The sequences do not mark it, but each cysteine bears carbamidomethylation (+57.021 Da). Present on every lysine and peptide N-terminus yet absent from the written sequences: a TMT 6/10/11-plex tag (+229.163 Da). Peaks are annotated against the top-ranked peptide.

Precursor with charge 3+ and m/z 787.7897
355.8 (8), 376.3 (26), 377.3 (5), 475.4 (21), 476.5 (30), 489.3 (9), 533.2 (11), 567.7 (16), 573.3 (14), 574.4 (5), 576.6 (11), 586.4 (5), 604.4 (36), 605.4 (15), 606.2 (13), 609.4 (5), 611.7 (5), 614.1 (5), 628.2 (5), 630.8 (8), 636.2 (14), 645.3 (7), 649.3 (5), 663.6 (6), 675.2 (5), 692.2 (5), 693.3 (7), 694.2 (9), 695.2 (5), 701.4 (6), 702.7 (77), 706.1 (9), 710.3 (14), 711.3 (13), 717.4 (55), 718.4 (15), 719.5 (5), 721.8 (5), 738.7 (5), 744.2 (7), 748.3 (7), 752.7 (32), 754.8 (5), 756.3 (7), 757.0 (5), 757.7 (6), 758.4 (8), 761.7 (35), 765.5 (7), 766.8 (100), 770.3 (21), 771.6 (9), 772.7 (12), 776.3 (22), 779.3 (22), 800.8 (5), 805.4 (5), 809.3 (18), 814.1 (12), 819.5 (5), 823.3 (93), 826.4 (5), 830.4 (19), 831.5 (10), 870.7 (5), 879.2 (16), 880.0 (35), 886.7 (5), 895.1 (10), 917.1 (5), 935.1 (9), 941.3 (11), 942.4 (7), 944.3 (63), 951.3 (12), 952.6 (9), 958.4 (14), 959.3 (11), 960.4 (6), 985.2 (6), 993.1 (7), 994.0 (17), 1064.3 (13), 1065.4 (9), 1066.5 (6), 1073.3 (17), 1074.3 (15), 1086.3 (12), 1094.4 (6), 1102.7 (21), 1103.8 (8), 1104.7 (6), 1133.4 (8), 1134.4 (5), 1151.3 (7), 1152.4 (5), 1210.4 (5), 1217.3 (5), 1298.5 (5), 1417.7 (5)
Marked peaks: y1 at 376.3; y2 at 475.4; y3 at 604.4; y4 at 717.4; y5 at 830.4; y6 at 958.4; y9²⁺ at 649.3; y10²⁺ at 706.1; y11²⁺ at 770.3; y12²⁺ at 826.4; y13²⁺ at 895.1; b3 at 573.3; b4 at 710.3; b4²⁺ at 355.8; b6 at 951.3; b6²⁺ at 476.5; b8²⁺ at 576.6; b10²⁺ at 702.7; b11²⁺ at 766.8; b14²⁺ at 944.3; b15²⁺ at 994.0; y3-H2O at 586.4; b5-H2O at 805.4; b12-H2O²⁺ at 814.1; b14-H2O²⁺ at 935.1; b5 or b12²⁺ at 823.3; y1+i at 377.3; b3+i at 574.4; y3+i at 605.4; y4+i at 718.4; y5+i at 831.5
Candidates:
  TLEHLQLSHDQLLEVK: 0.99
Formula: C100[13C]8H179N25[15N]2O31 | Monoisotopic mass: 2360.3469 Da | Matched intensity: 53% | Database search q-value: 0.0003 | Protein: Hexokinase-2 (HK2, P52789) | Taxon: Homo sapiens | Observed mass: 2360.347 Da | Stretches of unproven order: T1-E3, H9-D10

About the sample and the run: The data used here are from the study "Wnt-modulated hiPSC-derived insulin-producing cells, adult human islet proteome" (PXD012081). Biological source: Homo sapiens. Recorded for this sample: run type: fraction series; material: hiPSC-derived pancreatic endocrine cells and adult pancreatic islets (mixed in TMT pool); extract: basic pH reversed-phase peptide fraction. Proteolytic enzyme: trypsin. Precursors were fragmented using CID; instrument: Orbitrap Fusion. Fragment masses are of low resolution, good to about 0.5 m/z.